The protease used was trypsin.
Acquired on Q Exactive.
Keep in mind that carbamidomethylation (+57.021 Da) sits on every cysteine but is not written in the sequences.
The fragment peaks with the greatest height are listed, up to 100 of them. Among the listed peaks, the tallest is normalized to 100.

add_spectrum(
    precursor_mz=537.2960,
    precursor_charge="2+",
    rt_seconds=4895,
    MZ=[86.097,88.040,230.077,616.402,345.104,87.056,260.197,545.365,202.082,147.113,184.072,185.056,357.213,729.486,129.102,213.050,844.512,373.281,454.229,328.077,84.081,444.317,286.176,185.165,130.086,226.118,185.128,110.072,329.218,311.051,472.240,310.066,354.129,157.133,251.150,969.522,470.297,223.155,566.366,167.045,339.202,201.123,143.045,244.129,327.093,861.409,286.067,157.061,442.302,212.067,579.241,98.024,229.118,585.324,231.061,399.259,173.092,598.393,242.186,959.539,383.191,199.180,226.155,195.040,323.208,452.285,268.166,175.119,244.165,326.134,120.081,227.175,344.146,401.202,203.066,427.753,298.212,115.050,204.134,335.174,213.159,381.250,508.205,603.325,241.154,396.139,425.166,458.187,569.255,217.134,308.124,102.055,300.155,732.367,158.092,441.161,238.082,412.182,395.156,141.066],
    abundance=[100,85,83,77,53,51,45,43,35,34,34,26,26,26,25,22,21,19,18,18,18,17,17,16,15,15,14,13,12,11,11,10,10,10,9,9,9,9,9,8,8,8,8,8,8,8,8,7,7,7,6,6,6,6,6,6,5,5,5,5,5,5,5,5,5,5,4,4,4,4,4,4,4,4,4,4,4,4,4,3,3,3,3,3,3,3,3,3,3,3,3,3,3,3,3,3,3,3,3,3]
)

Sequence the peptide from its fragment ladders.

Precursor m/z 537.2960 at 2+ works out to 1072.577 Da neutral mass.

y ions read from the C-terminal end; the starting point is water plus a proton (19.018):
y1 147.113: +128.095 = K
y2 260.197: +113.084 = L/I
y3 373.281: +113.084 = L/I
y4 444.317: +71.036 = A
y5 545.365: +101.048 = T
y6 616.402: +71.037 = A
y7 729.486: +113.084 = L/I
y8 844.512: +115.026 = D
y9 959.539: +115.027 = D
Whole peptide (MH+) minus the last y ion: 114.05 = N

Take a proton (1.007) as the start and read the b series from the N-terminus:
b2 230.077: +229.070 = a gap (could be D + N, in either order)
b3 345.104: +115.027 = D
b4 458.187: +113.083 = L/I

Match: NDDLATAILK, calculated mass 1072.576 Da. Caveat: nothing in these steps tells L from I.

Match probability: 0.99
Ions assigned:
  86.097 imm. L/I
  88.040 imm. D
  230.077 b2+
  616.402 y6+
  345.104 b3+
  87.056 a1+
  260.197 y2+
  545.365 y5+
  202.082 a2+
  147.113 y1+
  357.213 internal LATA
  729.486 y7+
  129.102 y1-H2O+
  213.050 b2-NH3+
  844.512 y8+
  373.281 y3+
  328.077 b3-NH3+
  84.081 imm. K-NH3
  444.317 y4+
  286.176 internal LAT
  130.086 y1-NH3+
  226.118 internal ATA-H2O
  185.128 internal LA
  157.133 internal LA-CO
  201.123 internal DL-CO
  244.129 internal ATA
  327.093 b3-H2O+
  212.067 b2-H2O+
  229.118 internal DL
  231.061 internal DD
  399.259 internal TAIL
  173.092 internal AT
  598.393 y6-H2O+
  242.186 y2-H2O+
  959.539 y9+
  199.180 internal IL-CO
  268.166 internal LAT-H2O
  227.175 internal IL
  344.146 internal DDL
  401.202 internal DLAT
  203.066 internal DD-CO
  298.212 internal AIL
  458.187 b4+
  300.155 internal DLA
  441.161 b4-NH3+